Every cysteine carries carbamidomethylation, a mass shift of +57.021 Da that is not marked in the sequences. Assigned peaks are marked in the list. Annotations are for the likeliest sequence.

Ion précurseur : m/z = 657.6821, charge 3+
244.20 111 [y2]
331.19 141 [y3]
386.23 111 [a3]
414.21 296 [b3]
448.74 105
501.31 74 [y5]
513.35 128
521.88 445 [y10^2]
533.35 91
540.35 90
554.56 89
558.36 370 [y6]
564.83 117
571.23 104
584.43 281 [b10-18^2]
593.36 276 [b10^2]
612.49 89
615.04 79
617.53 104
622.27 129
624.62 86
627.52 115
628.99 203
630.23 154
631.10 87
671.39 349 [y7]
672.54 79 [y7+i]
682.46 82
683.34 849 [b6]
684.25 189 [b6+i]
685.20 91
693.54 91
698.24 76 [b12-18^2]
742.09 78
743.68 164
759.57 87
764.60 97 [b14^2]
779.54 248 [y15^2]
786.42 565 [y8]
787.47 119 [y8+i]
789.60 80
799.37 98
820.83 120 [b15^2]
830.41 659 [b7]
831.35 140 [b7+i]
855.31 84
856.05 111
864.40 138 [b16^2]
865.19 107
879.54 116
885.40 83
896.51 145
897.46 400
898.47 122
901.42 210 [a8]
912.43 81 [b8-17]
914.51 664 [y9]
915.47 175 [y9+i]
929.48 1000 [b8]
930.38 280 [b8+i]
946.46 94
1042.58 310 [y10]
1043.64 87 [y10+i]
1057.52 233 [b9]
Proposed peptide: RQEPGDFVKQDIGGLSPK
Estimated confidence: 99%
PTMs: none; Formula: C86H139N25O28; Monoisotopic mass: 1970.0221 Da; Precursor mass error: +1.2 ppm; Bonds covered: 12 of 17; Observed mass: 1970.024 Da; Stretches of unproven order: R1-E3, P4-D6, P17-K18

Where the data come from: The study covers Mus musculus and Rattus norvegicus. Sample details: material: brain membrane fraction; treatment: affinity purification with anti-GBRA1; method: Orbitrap Elite, CID top10. Enzyme used for proteolysis: trypsin. The fragment scans are low resolution (about ±0.5 m/z).